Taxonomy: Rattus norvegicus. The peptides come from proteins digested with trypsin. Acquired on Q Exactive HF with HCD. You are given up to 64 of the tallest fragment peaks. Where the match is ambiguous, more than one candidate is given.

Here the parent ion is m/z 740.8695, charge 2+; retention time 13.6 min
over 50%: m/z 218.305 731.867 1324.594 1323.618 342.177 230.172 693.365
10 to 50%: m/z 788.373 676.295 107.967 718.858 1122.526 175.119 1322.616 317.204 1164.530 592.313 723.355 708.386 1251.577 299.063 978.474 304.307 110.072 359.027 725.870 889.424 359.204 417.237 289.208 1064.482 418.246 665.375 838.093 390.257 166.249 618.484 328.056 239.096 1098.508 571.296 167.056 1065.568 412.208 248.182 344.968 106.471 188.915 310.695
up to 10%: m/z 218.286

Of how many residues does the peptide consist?
Length: 13 residues.

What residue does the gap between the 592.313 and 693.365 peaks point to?
The match is threonine (T): gap 101.052, residue mass 101.048.

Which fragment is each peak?
y1 +R: 175.119
y3 +PS: 359.204
y8: 788.373
y9 +T: 889.424
y12 +TSS: 1164.530
b1 +[+229.1629]-S: 317.204
b2 +T: 418.246
b4 +SS: 592.313
b5 +T: 693.365
b8 +PGM: 978.474
b10 +GS: 1122.526
y3-17: 342.177
a1: 289.208
a2: 390.257
precursor-18^2: 731.867
cleaved tag: 230.172

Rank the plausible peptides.
[+229.1629]-STSSTPGMGSPSR
Posterior probability: 0.99

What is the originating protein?
PPFIA binding protein 1 (Ppfibp1, A0A8I6ATF2), residues 388 to 400.

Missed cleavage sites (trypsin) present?
None were missed.

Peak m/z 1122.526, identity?
The ion at m/z 1122.526 is b10, corresponding to the first 10 residues (STSSTPGMGS), charge 1+.

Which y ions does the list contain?
y1, y3, y8, y9 and y12.